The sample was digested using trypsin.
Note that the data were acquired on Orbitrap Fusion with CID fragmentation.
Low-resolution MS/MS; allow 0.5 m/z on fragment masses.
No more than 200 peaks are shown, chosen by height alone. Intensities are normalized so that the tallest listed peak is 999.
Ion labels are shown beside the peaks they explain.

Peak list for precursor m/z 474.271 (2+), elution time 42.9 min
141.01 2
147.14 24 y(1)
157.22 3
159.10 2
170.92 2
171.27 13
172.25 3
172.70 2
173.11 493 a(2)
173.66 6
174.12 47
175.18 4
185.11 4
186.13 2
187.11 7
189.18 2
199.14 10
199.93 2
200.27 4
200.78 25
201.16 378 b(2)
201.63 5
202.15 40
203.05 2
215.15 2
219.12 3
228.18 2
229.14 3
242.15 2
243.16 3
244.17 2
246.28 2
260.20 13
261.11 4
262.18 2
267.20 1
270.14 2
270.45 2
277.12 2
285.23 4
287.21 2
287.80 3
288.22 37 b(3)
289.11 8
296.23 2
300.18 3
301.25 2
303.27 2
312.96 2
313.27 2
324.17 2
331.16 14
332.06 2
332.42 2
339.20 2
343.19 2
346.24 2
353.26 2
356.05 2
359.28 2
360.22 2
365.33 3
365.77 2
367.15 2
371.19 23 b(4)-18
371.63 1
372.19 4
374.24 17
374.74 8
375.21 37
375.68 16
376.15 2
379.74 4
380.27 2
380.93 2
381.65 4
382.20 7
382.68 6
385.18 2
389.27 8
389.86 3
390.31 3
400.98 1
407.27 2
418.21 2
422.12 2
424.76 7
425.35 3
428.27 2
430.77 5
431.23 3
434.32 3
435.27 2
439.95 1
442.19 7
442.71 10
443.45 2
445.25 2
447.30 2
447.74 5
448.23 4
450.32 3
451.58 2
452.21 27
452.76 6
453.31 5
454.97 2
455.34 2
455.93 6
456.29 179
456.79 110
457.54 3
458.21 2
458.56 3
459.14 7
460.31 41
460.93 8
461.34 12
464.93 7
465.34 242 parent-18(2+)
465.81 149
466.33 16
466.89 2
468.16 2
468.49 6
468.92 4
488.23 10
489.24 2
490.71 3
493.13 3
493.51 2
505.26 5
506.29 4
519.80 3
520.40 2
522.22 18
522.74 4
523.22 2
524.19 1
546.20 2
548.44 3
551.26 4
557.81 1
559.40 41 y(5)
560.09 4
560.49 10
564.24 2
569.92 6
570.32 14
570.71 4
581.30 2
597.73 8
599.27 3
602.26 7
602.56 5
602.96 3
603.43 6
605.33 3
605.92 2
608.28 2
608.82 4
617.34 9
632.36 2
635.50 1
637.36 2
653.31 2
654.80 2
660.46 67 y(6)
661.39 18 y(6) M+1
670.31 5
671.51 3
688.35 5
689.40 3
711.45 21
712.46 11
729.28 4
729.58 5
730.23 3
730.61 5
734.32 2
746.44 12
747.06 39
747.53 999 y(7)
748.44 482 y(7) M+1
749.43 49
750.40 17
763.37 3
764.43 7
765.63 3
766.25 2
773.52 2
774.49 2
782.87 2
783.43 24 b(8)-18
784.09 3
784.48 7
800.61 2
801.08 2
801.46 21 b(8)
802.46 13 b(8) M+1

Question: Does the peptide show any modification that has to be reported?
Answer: No, none.

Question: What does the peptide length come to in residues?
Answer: 9 amino acid residues.

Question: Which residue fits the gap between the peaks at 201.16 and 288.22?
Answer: The observed gap, 87.06, agrees with the residue mass of serine (S), 87.03.

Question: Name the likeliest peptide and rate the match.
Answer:
* SISTVEAIK, probability 99%

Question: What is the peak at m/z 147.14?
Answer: Ion y(1) is the peak at m/z 147.14: the last residue (K), charge 1+.

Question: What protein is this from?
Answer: Uncharacterized protein (AB1Y20_005533, A0AB34J6U4), residues 248 to 256.

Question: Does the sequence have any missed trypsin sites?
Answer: None.